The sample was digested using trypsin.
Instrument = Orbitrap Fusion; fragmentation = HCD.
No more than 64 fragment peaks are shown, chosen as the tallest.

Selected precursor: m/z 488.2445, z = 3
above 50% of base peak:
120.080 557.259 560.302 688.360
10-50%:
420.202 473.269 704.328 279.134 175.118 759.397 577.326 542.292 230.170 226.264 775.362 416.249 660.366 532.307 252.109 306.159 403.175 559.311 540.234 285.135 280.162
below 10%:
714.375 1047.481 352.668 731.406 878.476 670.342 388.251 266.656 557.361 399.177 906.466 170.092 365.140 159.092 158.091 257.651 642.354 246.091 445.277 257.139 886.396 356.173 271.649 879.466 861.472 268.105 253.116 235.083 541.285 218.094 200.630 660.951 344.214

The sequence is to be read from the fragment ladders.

The precursor at m/z 488.2445 with charge 3+ has a neutral mass of 1461.712 Da.

Take water plus a proton (19.018) as the start and read the y series from the C-terminus:
y1 175.118: +156.100 = R
y2 306.159: +131.041 = M
y3 420.202: +114.043 = N
y4 557.259: +137.057 = H
y5 704.328: +147.069 = F
y6 775.362: +71.034 = A
y 1047.481: +272.119 = a gap that this step does not resolve
Interval from the last y ion to the full peptide (MH+): 415.24 = W with the terminal +229.16

Reading the b ions from the N-terminus, with a proton (1.007) as the start:
b1 416.249: +415.242 = W with the terminal +229.16
b2 473.269: +57.020 = G
b3 560.302: +87.033 = S
b4 688.360: +128.058 = Q
b5 759.397: +71.037 = A
b6 906.466: +147.069 = F

The match is the peptide (tmt)-WGSQAFHNMR. Its calculated mass is 1461.714 Da.

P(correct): 0.99
Annotated peaks: 120.08 Imm-F, 158.09 y1-NH3, 159.09 Imm-W, 175.12 y1, 218.09 int NM-CO, 230.17 cleaved tag, 246.09 int NM, 252.11 int HN, 257.14 int FH-CO, 279.13 y4++, 285.14 int FH, 306.16 y2, 352.67 y5++, 356.17 int AFH, 388.25 a1, 399.18 int FHN, 403.18 y3-NH3, 416.25 b1, 420.20 y3, 445.28 a2, 473.27 b2, 532.31 a3, 540.23 y4-NH3, 542.29 b3-H2O, 557.26 y4, 560.30 b3, 660.37 a4, 688.36 b4, 704.33 y5, 731.41 a5, 759.40 b5, 775.36 y6, 886.40 y7-NH3, 906.47 b6, 1047.48 y9